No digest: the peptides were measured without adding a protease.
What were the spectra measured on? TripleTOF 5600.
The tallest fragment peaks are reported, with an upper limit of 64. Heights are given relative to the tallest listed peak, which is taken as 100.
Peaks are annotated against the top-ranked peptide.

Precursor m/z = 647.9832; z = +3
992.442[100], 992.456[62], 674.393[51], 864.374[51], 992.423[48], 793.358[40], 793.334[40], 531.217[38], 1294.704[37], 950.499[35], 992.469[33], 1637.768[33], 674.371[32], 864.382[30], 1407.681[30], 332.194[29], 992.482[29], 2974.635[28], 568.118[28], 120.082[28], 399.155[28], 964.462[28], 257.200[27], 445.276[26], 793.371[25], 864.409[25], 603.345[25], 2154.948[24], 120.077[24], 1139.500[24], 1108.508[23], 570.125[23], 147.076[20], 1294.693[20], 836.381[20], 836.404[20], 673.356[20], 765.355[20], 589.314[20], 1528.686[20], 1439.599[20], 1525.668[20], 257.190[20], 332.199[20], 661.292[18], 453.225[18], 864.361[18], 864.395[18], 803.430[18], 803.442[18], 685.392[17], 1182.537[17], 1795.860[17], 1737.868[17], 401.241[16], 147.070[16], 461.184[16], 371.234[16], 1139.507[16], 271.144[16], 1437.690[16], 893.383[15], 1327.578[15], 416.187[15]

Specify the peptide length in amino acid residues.
Number of residues: 18.

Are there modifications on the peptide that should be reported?
No, none to report.

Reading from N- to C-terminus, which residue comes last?
Glutamine, i.e. Q.

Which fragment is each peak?
147.076 (y1), 332.194 (y3), 445.276 (y4), 603.345 (y6), 674.393 (y7), 803.430 (y8), 950.499 (y9), 416.187 (b4), 531.217 (b5), 793.358 (b7), 864.382 (b8), 992.442 (b9), 1139.507 (b10), 1795.860 (b17), 399.155 (b4-NH3), 661.292 (b12-H2O++), 765.355 (a7), 836.381 (a8), 120.082 (Imm-F)

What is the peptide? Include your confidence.
- DSGRDYVAQFEASALGKQ (confident, 99%)

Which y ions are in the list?
y1, y3, y4, y6, y7, y8 and y9.

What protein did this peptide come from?
Apolipoprotein A-I (APOA1, P15497, Bos taurus), residues 47 to 64.

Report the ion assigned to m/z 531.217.
Ion b5 is the peak at m/z 531.217: the first 5 residues (DSGRD), charge 1+.